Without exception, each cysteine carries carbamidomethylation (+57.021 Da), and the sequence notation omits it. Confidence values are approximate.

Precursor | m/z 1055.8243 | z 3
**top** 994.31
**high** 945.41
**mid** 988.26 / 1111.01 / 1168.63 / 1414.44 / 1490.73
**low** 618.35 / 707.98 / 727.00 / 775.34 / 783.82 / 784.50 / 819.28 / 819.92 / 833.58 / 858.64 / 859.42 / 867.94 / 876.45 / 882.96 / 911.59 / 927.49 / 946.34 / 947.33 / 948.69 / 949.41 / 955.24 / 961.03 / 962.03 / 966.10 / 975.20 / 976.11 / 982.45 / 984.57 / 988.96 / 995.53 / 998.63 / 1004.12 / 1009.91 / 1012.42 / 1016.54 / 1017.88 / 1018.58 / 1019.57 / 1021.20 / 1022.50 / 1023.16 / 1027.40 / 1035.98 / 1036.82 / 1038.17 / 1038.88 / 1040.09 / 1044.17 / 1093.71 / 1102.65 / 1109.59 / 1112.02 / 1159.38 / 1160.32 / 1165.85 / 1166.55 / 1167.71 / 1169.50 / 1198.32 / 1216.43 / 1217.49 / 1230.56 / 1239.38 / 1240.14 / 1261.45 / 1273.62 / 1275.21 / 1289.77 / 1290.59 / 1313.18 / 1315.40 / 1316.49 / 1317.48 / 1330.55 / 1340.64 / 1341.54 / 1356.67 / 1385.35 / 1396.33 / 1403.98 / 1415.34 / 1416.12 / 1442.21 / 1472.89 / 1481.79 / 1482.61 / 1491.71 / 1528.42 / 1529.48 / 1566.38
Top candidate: NAPNGSFFLLHACAHNPTGVDPTEEQWR
Certainty: secure
PTMs: only the fixed ones; Chemical formula: C139H201N41O43S; Theoretical neutral mass: 3164.4523 Da; Precursor error: -0.4 ppm; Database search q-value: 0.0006; Protein match: Aspartate aminotransferase (Os02g0236000, B9F4H1); Protein's organism: Oryza sativa; Residues the ladder does not order: N1-A2, N4-S6, L10-H11, C13-H15, P17-T18, G19-D21, P22-R28
Assigned peaks: 994.31 is y26^3, 945.41 is y7, 1111.01 is b21^2, 1490.73 is y26^2, 1414.44 is y12, 946.34 is y7 M+1, 876.45 is b16^2, 984.57 is y17^2, 1109.59 is y19^2, 1313.18 is y22^2, 1415.34 is y12 M+1, 1239.38 is y21^2, 1528.42 is y13, 948.69 is y16^2, 1165.85 is y20^2, 1216.43 is y10, 1442.21 is y25^2, 819.28 is b15^2, 1217.49 is y10 M+1, 1529.48 is y13 M+1

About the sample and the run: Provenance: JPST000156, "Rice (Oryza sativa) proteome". The sample was taken from Oryza sativa. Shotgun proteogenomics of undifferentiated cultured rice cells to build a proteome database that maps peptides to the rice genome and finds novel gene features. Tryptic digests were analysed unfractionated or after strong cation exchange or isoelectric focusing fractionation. Sample details: material: undifferentiated cultured cells; extract: tryptic digest. Digested with trypsin. These spectra were measured on LTQ Orbitrap. Fragment m/z values are accurate only to about 0.5.